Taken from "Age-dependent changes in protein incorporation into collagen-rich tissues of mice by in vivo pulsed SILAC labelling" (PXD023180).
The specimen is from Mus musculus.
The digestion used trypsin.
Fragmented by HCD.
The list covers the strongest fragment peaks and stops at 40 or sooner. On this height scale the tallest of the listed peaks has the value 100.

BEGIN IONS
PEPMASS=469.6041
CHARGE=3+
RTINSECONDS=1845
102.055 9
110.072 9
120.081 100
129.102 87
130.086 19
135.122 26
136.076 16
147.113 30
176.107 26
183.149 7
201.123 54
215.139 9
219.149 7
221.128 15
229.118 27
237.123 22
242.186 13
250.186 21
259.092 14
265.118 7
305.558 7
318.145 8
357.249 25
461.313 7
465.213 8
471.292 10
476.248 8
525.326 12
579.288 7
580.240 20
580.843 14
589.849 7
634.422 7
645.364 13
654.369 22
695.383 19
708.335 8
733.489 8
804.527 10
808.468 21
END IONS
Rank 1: VEELKLSHNPLK, 99%
Elemental formula: C63H107N17O19
Error: -1.7 ppm
Matched intensity: 52%
Backbone bonds with an ion: 8 of 11
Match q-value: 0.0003
Source protein: Chondroadherin (Chad, O55226)
Organism: Mus musculus
Neutral mass: 1405.790 Da
Cleavage: one end was not made by the enzyme
Order taken from the database: L4-K5, S7-H8, P10-L11
Labelled peaks: y1 147.113; y3 357.249; y4 471.292; y6 695.383; y7 808.468; y9 2+ 525.326; y10 2+ 589.849; y11 2+ 654.369; b2 229.118; y1-H2O 129.102; y1-NH3 130.086; y2-H2O 242.186; y10-H2O 2+ 580.843; y11-H2O 2+ 645.364; a2 201.123; imm E 102.055; imm H 110.072